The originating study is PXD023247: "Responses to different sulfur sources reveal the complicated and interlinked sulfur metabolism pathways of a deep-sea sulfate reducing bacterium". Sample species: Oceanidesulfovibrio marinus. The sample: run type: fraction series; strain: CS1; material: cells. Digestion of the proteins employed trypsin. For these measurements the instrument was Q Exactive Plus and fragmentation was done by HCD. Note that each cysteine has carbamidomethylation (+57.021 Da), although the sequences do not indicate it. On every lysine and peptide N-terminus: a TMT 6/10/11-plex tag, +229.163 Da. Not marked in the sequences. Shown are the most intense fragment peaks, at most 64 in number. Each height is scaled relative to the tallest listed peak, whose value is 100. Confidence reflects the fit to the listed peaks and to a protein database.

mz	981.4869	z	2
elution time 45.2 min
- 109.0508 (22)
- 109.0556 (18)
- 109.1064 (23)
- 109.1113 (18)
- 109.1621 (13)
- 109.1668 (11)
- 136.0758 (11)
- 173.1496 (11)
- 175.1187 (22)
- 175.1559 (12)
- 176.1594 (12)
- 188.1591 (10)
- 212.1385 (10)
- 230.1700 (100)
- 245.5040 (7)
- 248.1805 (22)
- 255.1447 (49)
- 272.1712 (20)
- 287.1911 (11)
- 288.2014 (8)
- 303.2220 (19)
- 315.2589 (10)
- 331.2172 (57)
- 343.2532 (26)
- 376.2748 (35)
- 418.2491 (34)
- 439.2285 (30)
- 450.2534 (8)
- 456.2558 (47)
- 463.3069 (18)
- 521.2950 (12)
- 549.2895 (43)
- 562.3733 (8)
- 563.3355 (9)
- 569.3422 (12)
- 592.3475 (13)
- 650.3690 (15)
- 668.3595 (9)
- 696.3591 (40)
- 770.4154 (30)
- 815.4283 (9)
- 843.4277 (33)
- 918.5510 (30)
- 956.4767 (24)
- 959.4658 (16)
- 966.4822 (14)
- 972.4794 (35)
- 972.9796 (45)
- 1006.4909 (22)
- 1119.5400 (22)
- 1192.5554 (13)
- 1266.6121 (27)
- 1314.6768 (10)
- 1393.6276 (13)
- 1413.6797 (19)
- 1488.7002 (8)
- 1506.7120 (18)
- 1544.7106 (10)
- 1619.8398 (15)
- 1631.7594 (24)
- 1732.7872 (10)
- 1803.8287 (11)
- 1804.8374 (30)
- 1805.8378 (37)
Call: TSMFFYGENSLPSPR [confident, 99%]
Molecular formula: C86[13C]4H133N20[15N]O26S
Theoretical neutral mass: 1960.9556 Da
Error: +1.9 ppm
Bond coverage: 11 of 14
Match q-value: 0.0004
Source protein: Glucan biosynthesis protein D (DQK91_08530, A0A6P1ZII5)
Position in protein: 272-286
Neutral mass: 1960.959 Da
Termini: one end was not made by the enzyme
Residues whose order the peaks leave open: G7-E8, N9-S10, P12-S13
What each peak is:
136.08	immonium Y
175.12	y(1)
230.17	tag ion
255.14	y(2)-NH3
272.17	y(2)
303.22	a(1)
331.22	b(1)
418.25	b(2)
439.23	y(4)-NH3
456.26	y(4)
521.30	a(3)
549.29	b(3)
569.34	y(5)
668.36	a(4)
696.36	b(4)
770.42	y(7)
815.43	a(5)
843.43	b(5)
956.48	y(9)
972.48	precursor-H2O^2+
972.98	precursor-NH3^2+
1006.49	b(6)
1119.54	y(10)
1192.56	b(8)
1266.61	y(11)
1393.63	b(10)
1413.68	y(12)
1488.70	b(11)-H2O
1506.71	b(11)
1544.71	y(13)
1631.76	y(14)